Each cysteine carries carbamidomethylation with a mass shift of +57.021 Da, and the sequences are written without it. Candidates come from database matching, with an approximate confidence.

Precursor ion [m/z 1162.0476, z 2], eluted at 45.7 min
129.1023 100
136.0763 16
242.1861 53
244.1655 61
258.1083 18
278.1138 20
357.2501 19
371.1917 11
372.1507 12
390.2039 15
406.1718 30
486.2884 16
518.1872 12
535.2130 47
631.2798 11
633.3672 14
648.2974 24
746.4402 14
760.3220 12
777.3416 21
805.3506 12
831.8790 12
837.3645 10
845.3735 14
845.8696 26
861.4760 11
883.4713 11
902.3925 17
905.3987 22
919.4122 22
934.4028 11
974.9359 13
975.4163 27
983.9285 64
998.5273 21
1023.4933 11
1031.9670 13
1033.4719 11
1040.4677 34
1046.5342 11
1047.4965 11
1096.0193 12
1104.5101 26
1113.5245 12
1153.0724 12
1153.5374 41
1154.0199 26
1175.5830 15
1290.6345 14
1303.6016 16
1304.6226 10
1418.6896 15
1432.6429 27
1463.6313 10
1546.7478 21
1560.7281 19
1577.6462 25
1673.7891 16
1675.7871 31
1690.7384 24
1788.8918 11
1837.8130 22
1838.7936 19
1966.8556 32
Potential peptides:
  YNQELEQQEYHDLFELKP | very strong, 99%
PTMs: none; Chemical formula: C105H151N25O35; Theoretical neutral mass: 2322.0804 Da; Mass error: +0.1 ppm; Intensity explained: 72%; Bond coverage: 15 of 17
Fragment assignments:
ion	m/z
y2+	244.17
y3+	357.25
y4+	486.29
y5+	633.37
y6+	746.44
y7+	861.48
y8+	998.53
y10+	1290.63
y11+	1418.69
y12+	1546.75
y13+	1675.79
y14+	1788.89
y16++	1023.49
b2+	278.11
b3+	406.17
b4+	535.21
b5+	648.30
b6+	777.34
b7+	905.40
b8+	1033.47
b12+	1577.65
b13+	1690.74
b13++	845.87
b14+	1837.81
b14++	919.41
b15+	1966.86
b15++	983.93
b16++	1040.47
b17++	1104.51
b4-NH3+	518.19
b5-NH3+	631.28
b6-NH3+	760.32
b13-NH3++	837.36
b15-H2O++	974.94
b15-NH3++	975.42
b16-NH3++	1031.97
b17-NH3++	1096.02
p-NH3++	1153.54
internal-LK	242.19
internal-QE	258.11
internal-QEL	371.19
internal-NQE	372.15
internal-LFE	390.20
imm. Y	136.08

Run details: MS2 fragmentation method: HCD. Source: synthetic peptides.